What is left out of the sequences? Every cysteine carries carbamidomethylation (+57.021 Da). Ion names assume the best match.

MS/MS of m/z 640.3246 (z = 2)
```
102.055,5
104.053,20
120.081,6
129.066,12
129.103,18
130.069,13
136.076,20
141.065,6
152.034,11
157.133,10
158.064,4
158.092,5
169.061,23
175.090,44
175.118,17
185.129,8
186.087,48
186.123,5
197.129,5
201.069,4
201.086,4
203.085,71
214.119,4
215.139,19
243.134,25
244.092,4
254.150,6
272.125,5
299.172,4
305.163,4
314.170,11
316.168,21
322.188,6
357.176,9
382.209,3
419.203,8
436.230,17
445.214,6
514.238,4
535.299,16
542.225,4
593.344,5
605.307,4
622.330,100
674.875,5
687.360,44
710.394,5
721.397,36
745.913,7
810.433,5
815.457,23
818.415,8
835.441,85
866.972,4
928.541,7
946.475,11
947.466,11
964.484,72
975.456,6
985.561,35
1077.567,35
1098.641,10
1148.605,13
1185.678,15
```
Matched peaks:
175.118 → y1 +R
322.188 → y2 +F
436.230 → y3 +N
535.299 → y4 +V
622.330 → y5 +S
721.397 → y6 +V
835.441 → y7 +N
964.484 → y8 +E
1077.567 → y9 +L
1148.605 → y10 +A
203.085 → b2 +MA
316.168 → b3 +L
445.214 → b4 +E
158.092 → y1-NH3
305.163 → y2-NH3
419.203 → y3-NH3
605.307 → y5-NH3
818.415 → y7-NH3
946.475 → y8-H2O
947.466 → y8-NH3
542.225 → b5-NH3
175.090 → a2
157.133 → internal AL-CO
185.129 → internal AL
186.123 → internal NV-CO
214.119 → internal NV
215.139 → internal LE-CO
243.134 → internal LE
244.092 → internal EN
314.170 → internal ALE
357.176 → internal LEN
102.055 → imm E
104.053 → imm M
120.081 → imm F
Call: MALENVSVNFR
Estimated probability: 99%
Modifications: none; Precursor error: -3.4 ppm; Bonds covered: 10 of 10; Order not shown by the fragments: none
Probable co-eluting peptide: GQLEAAYSLGIKPVNAMR/3 at m/z 640.01, with b2 186.087, b3 299.172, y6 687.360, y7 815.457, y8 928.541, y9 985.561, y10 1098.641, y11 1185.678

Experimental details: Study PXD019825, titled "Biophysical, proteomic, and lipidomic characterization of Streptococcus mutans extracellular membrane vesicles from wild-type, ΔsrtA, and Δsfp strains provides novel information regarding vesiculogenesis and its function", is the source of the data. Sample: Streptococcus mutans serotype C. Digestion protease: trypsin. Acquired on Q Exactive HF.